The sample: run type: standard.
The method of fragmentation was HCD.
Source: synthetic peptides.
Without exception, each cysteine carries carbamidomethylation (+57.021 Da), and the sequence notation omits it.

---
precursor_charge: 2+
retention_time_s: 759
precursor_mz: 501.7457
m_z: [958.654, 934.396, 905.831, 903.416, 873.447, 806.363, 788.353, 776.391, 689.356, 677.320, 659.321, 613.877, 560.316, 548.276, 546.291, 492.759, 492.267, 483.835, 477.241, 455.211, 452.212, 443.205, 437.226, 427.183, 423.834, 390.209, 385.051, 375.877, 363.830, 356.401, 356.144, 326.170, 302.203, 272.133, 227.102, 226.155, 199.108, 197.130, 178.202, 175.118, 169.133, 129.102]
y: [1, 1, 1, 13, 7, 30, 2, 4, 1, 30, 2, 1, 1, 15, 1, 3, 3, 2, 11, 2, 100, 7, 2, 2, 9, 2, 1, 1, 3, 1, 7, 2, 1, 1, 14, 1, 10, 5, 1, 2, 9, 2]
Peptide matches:
  VPEEASTNR: 99%
PTMs: none | Molecular formula: C40H67N13O17 | Error: -0.9 ppm | Matched intensity: 83% | Bond coverage: 7 of 8 | Neutral mass: 1001.477 Da | Residues whose order the peaks leave open: T7-N8
Peaks accounted for:
mz,ion
169.133,a2
175.118,y1
197.130,b2
199.108,int PE-CO
227.102,int PE
272.133,y2-NH3
326.170,b3
356.144,int PEE
390.209,y3
427.183,int PEEA
443.205,y8-H2O++
452.212,y8++
455.211,b4
477.241,y4
548.276,y5
677.320,y6
788.353,y7-H2O
806.363,y7
903.416,y8